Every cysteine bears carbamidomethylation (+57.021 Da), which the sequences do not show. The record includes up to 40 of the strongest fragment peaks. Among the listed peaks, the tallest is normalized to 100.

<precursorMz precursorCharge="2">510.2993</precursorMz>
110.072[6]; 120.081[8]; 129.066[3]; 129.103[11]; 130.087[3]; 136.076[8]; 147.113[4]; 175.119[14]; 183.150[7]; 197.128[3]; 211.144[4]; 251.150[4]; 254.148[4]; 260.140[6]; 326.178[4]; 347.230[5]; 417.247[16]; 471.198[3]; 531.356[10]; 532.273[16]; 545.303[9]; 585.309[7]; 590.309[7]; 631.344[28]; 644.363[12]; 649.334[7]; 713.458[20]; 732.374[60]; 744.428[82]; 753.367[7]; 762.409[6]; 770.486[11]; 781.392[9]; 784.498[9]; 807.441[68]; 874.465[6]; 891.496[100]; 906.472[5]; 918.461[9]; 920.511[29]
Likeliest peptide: KFLVDIER
Probability correct: 99%
Modified residues: none; Monoisotopic mass: 1018.5811 Da; Error: +2.9 ppm; Matched intensity: 43%; Protein: Pyrophosphate--fructose 6-phosphate 1-phosphotransferase (BN1205_067980, B9Q857); Protein positions: 542-549; Protein's organism: Toxoplasma gondii
Fragment ions:
175.119 y1+
417.247 y3+
532.273 y4+
631.344 y5+
744.428 y6+
891.496 y7+
874.465 y7-NH3+
120.081 imm(F)

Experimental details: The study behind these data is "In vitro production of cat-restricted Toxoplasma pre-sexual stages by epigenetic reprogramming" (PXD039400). Organisms in this study: Homo sapiens and Toxoplasma gondii RH. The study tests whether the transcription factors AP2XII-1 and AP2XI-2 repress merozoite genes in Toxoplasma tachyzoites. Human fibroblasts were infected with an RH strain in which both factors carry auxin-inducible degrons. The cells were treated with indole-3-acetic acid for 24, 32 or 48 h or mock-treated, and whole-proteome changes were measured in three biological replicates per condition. Sample conditions: strain: RH AP2XII-1 mAID / AP2XI-2 mAID; material: infected human foreskin fibroblast cells; genotype: AP2XII-1 and AP2XI-2 conditional double knockdown (auxin-inducible degron); treatment: indole-3-acetic acid (AP2 depletion); time: 48 h; medium: DMEM with 10% fetal bovine serum. Digest: trypsin. The measurements were made on Q Exactive HF.